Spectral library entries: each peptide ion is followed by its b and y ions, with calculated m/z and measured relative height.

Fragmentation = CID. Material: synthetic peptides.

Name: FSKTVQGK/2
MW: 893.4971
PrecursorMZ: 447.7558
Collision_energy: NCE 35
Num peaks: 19
147.113 3 y1
204.134 19 y2
216.134 9 y4 2+
235.108 12 b2
266.658 3 y5 2+
330.706 51 y6 2+
332.193 15 y3
346.192 4 b6 2+
363.203 12 b3
374.222 44 y7 2+
374.703 21 b7 2+
431.261 85 y4
464.250 16 b4
532.309 100 y5
563.319 24 b5
660.404 53 y6
691.377 12 b6
747.436 24 y7
748.399 9 b7

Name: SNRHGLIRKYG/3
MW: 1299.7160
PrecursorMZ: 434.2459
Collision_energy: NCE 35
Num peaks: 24
202.082 3 b2
239.103 12 y2
248.125 15 b4 2+
276.635 24 b5 2+
318.695 8 y5 2+
333.178 26 b6 2+
358.183 14 b3
367.198 20 y3
375.237 15 y6 2+
389.720 9 b7 2+
403.748 100 y7 2+
467.770 11 b8 2+
472.277 23 y8 2+
495.242 27 b4
523.299 30 y4
531.818 56 b9 2+
550.328 26 y9 2+
552.264 20 b5
607.349 17 y10 2+
613.349 5 b10 2+
636.383 36 y5
665.348 5 b6
749.467 9 y6
806.488 15 y7

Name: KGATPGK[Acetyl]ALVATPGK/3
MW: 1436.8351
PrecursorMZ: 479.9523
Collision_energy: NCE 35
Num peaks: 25
257.161 1 b3
286.674 11 y6 2+
301.187 19 y3
341.698 28 b7 2+
343.216 25 y7 2+
358.208 45 b4
377.216 60 b8 2+
378.734 11 y8 2+
402.235 43 y4
433.758 100 b9 2+
455.261 23 b5
463.787 2 y9 2+
473.272 85 y5
483.293 1 b10 2+
518.811 70 b11 2+
540.824 4 y11 2+
569.335 29 b12 2+
572.340 95 y6
646.372 6 b14 2+
655.377 1 y14 2+
682.388 11 b7
685.424 27 y7
753.425 42 b8
756.461 15 y8
866.509 21 b9

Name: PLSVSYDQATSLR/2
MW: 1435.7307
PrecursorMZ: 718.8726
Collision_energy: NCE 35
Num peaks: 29
211.144 7 b2
288.203 3 y2
298.176 14 b3
338.193 2 y6 2+
375.235 16 y3
395.706 1 y7 2+
397.245 9 b4
476.283 20 y4
477.238 6 y8 2+
484.277 10 b5
520.754 6 y9 2+
547.320 18 y5
570.288 3 y10 2+
613.804 9 y11 2+
647.340 10 b6
670.346 8 y12 2+
675.378 49 y6
762.367 16 b7
790.405 47 y7
890.425 5 b8
953.469 49 y8
961.463 8 b9
1040.501 100 y9
1062.510 4 b10
1139.569 26 y10
1149.542 2 b11
1226.601 65 y11
1262.626 2 b12
1339.685 5 y12

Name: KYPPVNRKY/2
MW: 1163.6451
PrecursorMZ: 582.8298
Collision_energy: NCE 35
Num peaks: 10
292.166 8 b2
389.218 6 b3
428.245 1 b7 2+
437.251 100 y7 2+
492.293 9 b8 2+
518.782 29 y8 2+
776.441 9 y6
855.484 2 b7
873.494 38 y7
1036.557 3 y8

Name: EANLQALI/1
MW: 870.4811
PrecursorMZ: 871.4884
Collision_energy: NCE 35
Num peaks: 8
315.130 4 b3
428.214 15 b4
444.282 9 y4
556.273 19 b5
557.366 5 y5
627.310 28 b6
671.409 5 y6
740.394 100 b7

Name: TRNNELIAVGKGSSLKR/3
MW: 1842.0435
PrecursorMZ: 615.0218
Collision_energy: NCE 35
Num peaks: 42
175.119 3 y1
186.603 4 b3 2+
252.169 1 y4 2+
258.156 1 b2
295.685 1 y5 2+
303.214 2 y2
308.146 3 b5 2+
324.195 9 y6 2+
364.688 4 b6 2+
372.199 1 b3
388.243 9 y7 2+
416.298 20 y3
421.230 6 b7 2+
456.749 5 b8 2+
466.288 18 y9 2+
486.242 13 b4
501.806 20 y10 2+
503.330 7 y4
506.283 2 b9 2+
534.793 2 b10 2+
558.348 7 y11 2+
590.362 17 y5
598.841 5 b11 2+
627.352 5 b12 2+
647.383 100 y6
670.868 4 b13 2+
679.412 2 y13 2+
728.369 33 b6
736.433 2 y14 2+
770.926 2 b15 2+
775.478 19 y7
793.455 9 y15 2+
832.500 73 y8
834.973 31 b16 2+
841.453 29 b7
912.490 46 b8
931.568 17 y9
1002.605 15 y10
1011.558 35 b9
1068.580 15 b10
1115.690 2 y11
1196.675 3 b11

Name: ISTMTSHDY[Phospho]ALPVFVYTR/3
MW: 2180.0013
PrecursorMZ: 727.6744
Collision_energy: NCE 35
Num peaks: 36
276.167 3 y2
343.187 1 y5 2+
439.230 12 y3
441.248 100 y7 2+
497.790 7 y8 2+
534.259 1 b5
538.298 14 y4
558.707 3 b9 2+
594.226 23 b10 2+
621.291 2 b6
650.768 27 b11 2+
654.823 7 y10 2+
685.367 45 y5
699.294 12 b12 2+
712.336 5 y11 2+
748.828 9 b13 2+
758.350 1 b7
780.866 2 y12 2+
784.435 8 y6
822.362 9 b14 2+
824.382 2 y13 2+
871.897 12 b15 2+
873.377 5 b8
874.906 2 y14 2+
881.488 85 y7
940.426 2 y15 2+
953.428 7 b16 2+
990.950 12 y16 2+
994.572 2 y8
1003.952 3 b17 2+
1034.466 2 y17 2+
1065.609 1 y9
1116.407 2 b9
1187.444 27 b10
1300.528 41 b11
1308.639 3 y10

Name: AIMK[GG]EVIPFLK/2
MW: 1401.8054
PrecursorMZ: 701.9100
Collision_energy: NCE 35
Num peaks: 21
260.197 3 y2
316.169 1 b3
407.265 2 y3
504.318 100 y4
544.329 15 y8 2+
558.307 10 b4
572.315 2 b9 2+
609.849 69 y9 2+
617.402 18 y5
628.857 1 b10 2+
666.391 3 y10 2+
687.349 8 b5
716.471 11 y6
786.418 12 b6
845.513 22 y7
899.502 67 b7
996.555 1 b8
1087.651 7 y8
1143.623 3 b9
1218.692 4 y9
1256.707 10 b10

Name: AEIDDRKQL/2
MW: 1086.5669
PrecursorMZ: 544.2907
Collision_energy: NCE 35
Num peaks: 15
201.087 18 b2
260.160 4 y2
314.171 4 b3
330.195 8 y5 2+
388.255 14 y3
414.714 3 b7 2+
429.198 6 b4
444.251 100 y7 2+
478.743 45 b8 2+
508.772 10 y8 2+
659.383 16 y5
700.326 6 b6
774.410 26 y6
828.421 33 b7
887.495 19 y7

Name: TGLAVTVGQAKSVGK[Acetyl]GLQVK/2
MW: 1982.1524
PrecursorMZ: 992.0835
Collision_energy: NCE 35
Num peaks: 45
343.198 7 b4
374.240 3 y3
442.266 6 b5
487.324 2 y4
543.314 4 b6
544.345 13 y5
578.856 1 y11 2+
606.851 6 b13 2+
642.382 4 b7
642.885 3 y12 2+
671.396 4 y13 2+
699.404 2 b8
714.451 14 y6
720.414 7 b15 2+
720.930 6 y14 2+
748.925 4 b16 2+
771.472 67 y7
805.467 3 b17 2+
820.988 21 y16 2+
827.462 8 b9
856.507 10 y17 2+
869.497 8 b18 2+
870.541 15 y8
898.499 16 b10
913.049 11 y18 2+
919.031 13 b19 2+
941.560 6 y19 2+
957.573 60 y9
1026.594 7 b11
1085.668 33 y10
1113.626 13 b12
1156.705 42 y11
1212.695 16 b13
1269.716 6 b14
1284.763 10 y12
1341.785 100 y13
1439.822 14 b15
1440.853 29 y14
1496.843 5 b16
1541.901 35 y15
1609.927 10 b17
1640.969 7 y16
1712.006 1 y17
1737.986 3 b18
1837.054 1 b19

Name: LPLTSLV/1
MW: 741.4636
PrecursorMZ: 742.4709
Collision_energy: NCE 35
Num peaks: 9
211.144 2 b2
231.170 2 y2
324.228 11 b3
419.250 6 y4
425.276 21 b4
512.308 44 b5
532.334 5 y5
625.392 100 b6
629.387 20 y6

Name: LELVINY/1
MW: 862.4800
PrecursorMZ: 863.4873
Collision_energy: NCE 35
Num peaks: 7
296.124 3 y2
356.218 16 b3
409.208 8 y3
455.286 69 b4
568.370 100 b5
682.413 86 b6
750.403 3 y6